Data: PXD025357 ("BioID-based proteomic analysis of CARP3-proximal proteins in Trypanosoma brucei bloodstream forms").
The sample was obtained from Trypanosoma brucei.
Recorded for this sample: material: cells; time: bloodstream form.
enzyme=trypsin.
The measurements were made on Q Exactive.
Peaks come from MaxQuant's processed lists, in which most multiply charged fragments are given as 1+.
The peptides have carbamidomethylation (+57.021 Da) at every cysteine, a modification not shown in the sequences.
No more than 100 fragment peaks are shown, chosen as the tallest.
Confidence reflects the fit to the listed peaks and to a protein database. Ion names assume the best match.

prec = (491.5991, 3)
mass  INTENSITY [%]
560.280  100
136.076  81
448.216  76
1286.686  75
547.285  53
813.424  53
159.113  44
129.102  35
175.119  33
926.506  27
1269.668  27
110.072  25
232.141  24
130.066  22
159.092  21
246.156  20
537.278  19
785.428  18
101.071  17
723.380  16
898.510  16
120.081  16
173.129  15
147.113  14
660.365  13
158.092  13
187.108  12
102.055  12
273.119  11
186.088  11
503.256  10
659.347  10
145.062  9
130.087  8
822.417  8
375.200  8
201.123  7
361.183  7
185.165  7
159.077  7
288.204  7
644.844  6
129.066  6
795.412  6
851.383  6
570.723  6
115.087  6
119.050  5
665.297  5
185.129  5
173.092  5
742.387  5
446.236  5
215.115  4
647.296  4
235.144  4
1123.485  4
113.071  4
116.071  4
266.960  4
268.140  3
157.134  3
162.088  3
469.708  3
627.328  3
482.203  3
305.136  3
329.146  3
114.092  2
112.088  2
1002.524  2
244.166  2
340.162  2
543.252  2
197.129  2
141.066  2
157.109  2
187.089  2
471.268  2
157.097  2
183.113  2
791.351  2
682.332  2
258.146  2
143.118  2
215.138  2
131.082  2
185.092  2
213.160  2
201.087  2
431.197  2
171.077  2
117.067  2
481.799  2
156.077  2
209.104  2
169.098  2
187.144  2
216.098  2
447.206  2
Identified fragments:
m/z 175.12: y1
m/z 232.14: y2
m/z 361.18: y3
m/z 448.22: y4
m/z 547.29: y5
m/z 660.37: y6
m/z 1002.52: y10
m/z 1286.69: y12
m/z 187.11: b2
m/z 471.27: b4
m/z 742.39: b7
m/z 813.42: b8
m/z 926.51: b9
m/z 157.11: y1-H2O
m/z 158.09: y1-NH3
m/z 215.12: y2-NH3
m/z 216.10: y4-NH3++
m/z 1269.67: y12-NH3
m/z 169.10: b2-H2O
m/z 795.41: b8-H2O
m/z 159.11: a2
m/z 785.43: a8
m/z 898.51: a9
m/z 131.08: internal SA-CO
m/z 141.07: internal SA-H2O
m/z 157.10: internal PS-CO
m/z 157.13: internal AL-CO
m/z 159.08: internal SA
m/z 185.09: internal PS
m/z 185.13: internal AL
m/z 185.17: internal LV-CO
m/z 213.16: internal LV
m/z 101.07: imm. Q
m/z 102.06: imm. E
m/z 112.09: imm. R-NH3
Leading candidate: SVQRPSSALVSEGR (near certain, 99%)
Elemental formula: C60H105N21O22; Theoretical neutral mass: 1471.7743 Da; Precursor error: +0.8 ppm; Source protein: Dual specificity protein phosphatase, putative (Tb10.70.6300, Q38C79); Protein's organism: Trypanosoma brucei; Precursor neutral mass: 1471.775 Da; Residues the ladder does not order: S1-V2, Q3-R4, P5-S7